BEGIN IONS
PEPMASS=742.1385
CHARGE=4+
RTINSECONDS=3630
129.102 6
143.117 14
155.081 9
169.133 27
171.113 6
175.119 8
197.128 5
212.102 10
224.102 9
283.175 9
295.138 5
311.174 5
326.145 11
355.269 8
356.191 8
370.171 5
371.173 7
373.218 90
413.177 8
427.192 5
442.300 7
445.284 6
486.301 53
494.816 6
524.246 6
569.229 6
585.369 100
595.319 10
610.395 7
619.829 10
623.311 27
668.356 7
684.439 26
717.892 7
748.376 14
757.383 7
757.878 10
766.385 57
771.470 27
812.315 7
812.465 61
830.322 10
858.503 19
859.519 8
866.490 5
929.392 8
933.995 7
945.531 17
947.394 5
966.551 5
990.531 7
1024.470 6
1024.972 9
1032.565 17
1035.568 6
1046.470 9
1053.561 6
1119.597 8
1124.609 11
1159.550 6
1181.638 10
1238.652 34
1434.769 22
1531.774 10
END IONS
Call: KLISPAMAPGSAGGPVPGGNSSSSSSVVIPTR - almost certain, 99%
Calculated monoisotopic mass: 2964.5339 Da
Precursor error: -3.0 ppm
Bond coverage: 20 of 31
Species: Homo sapiens
Measured neutral mass: 2964.525 Da
Labelled peaks: 155.081 is internal PG, 169.133 is b3-H2O 2+, 175.119 is y1, 197.128 is internal PV, 212.102 is internal GGP, 326.145 is internal PGGN, 355.269 is b3, 356.191 is y3-NH3, 370.171 is internal PGSAG, 371.173 is internal PAMA, 373.218 is y3, 413.177 is internal PGGNS, 427.192 is internal PGSAGG, 442.300 is b4, 486.301 is y4, 585.369 is y5, 610.395 is b6, 619.829 is b14 2+, 668.356 is b15 2+, 684.439 is y6, 717.892 is b16 2+, 757.383 is y16-H2O 2+, 757.878 is y16-NH3 2+, 766.385 is y16 2+, 771.470 is y7, 812.465 is b8, 858.503 is y8, 945.531 is y9, 966.551 is b10, 1032.565 is y10, 1035.568 is b11-H2O, 1119.597 is y11, 1124.609 is b12, 1181.638 is b13, 1238.652 is b14, 1434.769 is b16, 1531.774 is y16

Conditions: Taxon: Homo sapiens. Sample conditions: extract: whole proteome; method: triplex SILAC (light/medium/heavy), basic reversed-phase fractionation, Q Exactive; silac mix: light lenalidomide 1 uM, medium lenalidomide 10 uM, heavy DMSO; fraction: 13. Protease for the digest: trypsin. Fragmentation: HCD.